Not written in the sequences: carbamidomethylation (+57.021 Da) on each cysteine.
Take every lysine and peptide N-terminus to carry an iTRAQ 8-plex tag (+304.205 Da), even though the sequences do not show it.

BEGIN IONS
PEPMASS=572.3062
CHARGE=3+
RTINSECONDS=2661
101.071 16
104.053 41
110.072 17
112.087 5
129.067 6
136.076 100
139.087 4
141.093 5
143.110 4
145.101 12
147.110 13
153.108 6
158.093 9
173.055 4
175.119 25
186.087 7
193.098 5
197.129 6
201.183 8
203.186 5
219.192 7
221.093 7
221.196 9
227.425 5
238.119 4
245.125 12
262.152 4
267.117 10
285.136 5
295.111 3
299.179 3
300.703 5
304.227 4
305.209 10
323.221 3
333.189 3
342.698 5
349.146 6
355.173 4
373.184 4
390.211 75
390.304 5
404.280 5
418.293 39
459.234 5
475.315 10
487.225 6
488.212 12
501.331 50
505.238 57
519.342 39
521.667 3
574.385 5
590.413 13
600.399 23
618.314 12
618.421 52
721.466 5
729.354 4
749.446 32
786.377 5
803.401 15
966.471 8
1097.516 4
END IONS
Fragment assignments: 175.119 y1 +R | 262.152 y2 +S | 333.189 y3 +A | 390.211 y4 +G | 505.238 y5 +N[Deamidated] | 618.314 y6 +I | 803.401 y8 +GQ | 966.471 y9 +Y | 1097.516 y10 +M | 418.293 b1 +L | 519.342 b2 +T | 618.421 b3 +V | 749.446 b4 +M | 158.093 y1-NH3 | 245.125 y2-NH3 | 373.184 y4-NH3 | 487.225 y5-H2O | 488.212 y5-NH3 | 729.354 y7-NH3 | 786.377 y8-NH3 | 501.331 b2-H2O | 600.399 b3-H2O | 390.304 a1 | 590.413 a3 | 129.067 GA internal | 173.055 N[Deamidated]G internal | 186.087 GQ internal | 193.098 YG-CO internal | 221.093 YG internal | 267.117 MY-CO internal | 295.111 MY internal | 101.071 Imm-Q | 104.053 Imm-M | 112.087 Imm-R-NH3 | 136.076 Imm-Y
Peptide matches: {"LTVMYGQIN[Deamidated]GASR": 0.99}
Molecular formula: C67[13C]7H123N20[15N]O23S
Calculated mass: 1713.9027 Da
Precursor error: -3.4 ppm
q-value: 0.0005

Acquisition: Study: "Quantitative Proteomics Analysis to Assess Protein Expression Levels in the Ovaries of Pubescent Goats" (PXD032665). The sample originates from Capra hircus. The sample: strain: Anhui white goat; material: ovary; itraq mix: prepubertal and pubertal ovaries. The enzyme used for digestion was trypsin. The data come from Q Exactive HF.